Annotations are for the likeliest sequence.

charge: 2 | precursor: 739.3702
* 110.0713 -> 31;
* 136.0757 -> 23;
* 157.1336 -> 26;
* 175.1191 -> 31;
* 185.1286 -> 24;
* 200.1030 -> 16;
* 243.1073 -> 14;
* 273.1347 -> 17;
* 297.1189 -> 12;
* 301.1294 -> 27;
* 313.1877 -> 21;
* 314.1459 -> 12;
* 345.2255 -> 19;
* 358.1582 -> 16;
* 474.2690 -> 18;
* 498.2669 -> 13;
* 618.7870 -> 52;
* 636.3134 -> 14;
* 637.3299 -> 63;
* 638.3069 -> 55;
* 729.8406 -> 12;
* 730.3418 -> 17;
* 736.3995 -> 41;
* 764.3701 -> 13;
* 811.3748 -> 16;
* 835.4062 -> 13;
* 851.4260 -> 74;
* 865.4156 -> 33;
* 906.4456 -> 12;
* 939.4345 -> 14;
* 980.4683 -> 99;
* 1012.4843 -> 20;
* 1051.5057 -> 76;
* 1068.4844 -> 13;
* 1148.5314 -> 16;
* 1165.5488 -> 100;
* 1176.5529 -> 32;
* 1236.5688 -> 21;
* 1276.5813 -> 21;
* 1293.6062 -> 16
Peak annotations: 175.1191 (y1); 345.2255 (y3); 474.2690 (y4); 637.3299 (y5); 736.3995 (y6); 851.4260 (y7); 980.4683 (y8); 1051.5057 (y9); 1165.5488 (y10); 1293.6062 (y11); 185.1286 (b2); 313.1877 (b3); 498.2669 (b5); 1148.5314 (y10-NH3); 1276.5813 (y11-NH3); 638.3069 (y11-H2O^2); 157.1336 (a2); 200.1030 (internal AQ); 243.1073 (internal QN); 314.1459 (internal AQN); 136.0757 (imm(Y))
ID: LAQNAEDVYEAVR (0.99)
Mods: none
Calculated mass: 1476.7209 Da
Error: +3.4 ppm
Share of listed intensity explained: 67%
Cleavages seen: 10 of 12
Neutral mass: 1476.726 Da
Order taken from the database: L1-A2, A11-V12

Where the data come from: Sample from Mus musculus. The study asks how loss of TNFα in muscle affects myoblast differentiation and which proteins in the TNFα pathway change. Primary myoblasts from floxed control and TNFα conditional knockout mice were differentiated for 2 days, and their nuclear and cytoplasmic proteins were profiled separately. Recorded for this sample: material: primary myoblasts; genotype: floxed control (Tnf flox); time: 2 days differentiation; extract: cytoplasmic protein fraction. Proteolysis was carried out with trypsin. The peptide ions were fragmented by HCD; the mass spectrometer was Orbitrap Exploris 480.